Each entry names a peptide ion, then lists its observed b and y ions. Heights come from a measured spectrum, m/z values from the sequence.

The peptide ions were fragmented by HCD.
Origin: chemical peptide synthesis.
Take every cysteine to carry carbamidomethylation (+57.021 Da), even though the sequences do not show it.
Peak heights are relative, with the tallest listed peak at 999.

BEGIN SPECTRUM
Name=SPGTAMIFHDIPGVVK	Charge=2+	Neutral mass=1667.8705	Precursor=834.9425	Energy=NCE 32
# mass/charge;norm. int.;Ion
147.113;300;y1
185.092;110;b2
242.114;110;b3
246.181;380;y2
343.161;140;b4
345.250;50;y3
402.271;70;y4
414.198;140;b5
432.751;20;y8^2
499.324;999;y5
506.285;40;y9^2
529.242;80;b10^2
545.239;170;b6
562.827;20;y10^2
585.784;50;b11^2
612.408;260;y6
628.347;60;y11^2
658.323;130;b7
662.821;50;b13^2
663.866;70;y12^2
712.356;40;b14^2
714.389;60;y13^2
727.435;150;y7
742.900;90;y14^2
791.427;130;y15^2
805.391;40;b8
864.494;250;y8
942.450;70;b9
1011.562;420;y9
1057.477;230;b10
1124.646;210;y10
1170.561;320;b11
1255.687;140;y11
1267.614;20;b12
1324.635;50;b13
1326.724;110;y12
1423.704;110;b14
1484.793;70;y14
1522.772;40;b15
END SPECTRUM

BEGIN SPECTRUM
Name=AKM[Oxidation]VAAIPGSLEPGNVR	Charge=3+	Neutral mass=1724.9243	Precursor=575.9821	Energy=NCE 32
# mass/charge;norm. int.;Ion
175.119;40;y1
200.139;20;b2
271.656;190;y5^2
274.187;20;y2
347.175;20;b3
388.230;20;y3
445.252;70;y4
446.243;30;b4
471.758;20;b10^2
513.272;280;y10^2
517.280;50;b5
542.305;999;y5
588.317;180;b6
671.347;220;y6
701.401;340;b7
784.431;80;y7
855.476;20;b9
871.463;70;y8
928.485;150;y9
942.508;50;b10
1025.537;120;y10
END SPECTRUM

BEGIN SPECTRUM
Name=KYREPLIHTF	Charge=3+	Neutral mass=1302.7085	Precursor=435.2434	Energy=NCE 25
# mass/charge;norm. int.;Ion
166.086;400;y1
267.134;524;y2
289.158;150;b4^2
337.685;12;b5^2
364.211;37;y6^2
394.227;50;b6^2
404.193;100;y3
450.769;100;b7^2
506.782;87;y8^2
517.277;87;y4
519.298;999;b8^2
569.822;275;b9^2
577.309;37;b4
588.314;712;y9^2
630.361;25;y5
727.414;87;y6
787.446;25;b6
900.530;112;b7
END SPECTRUM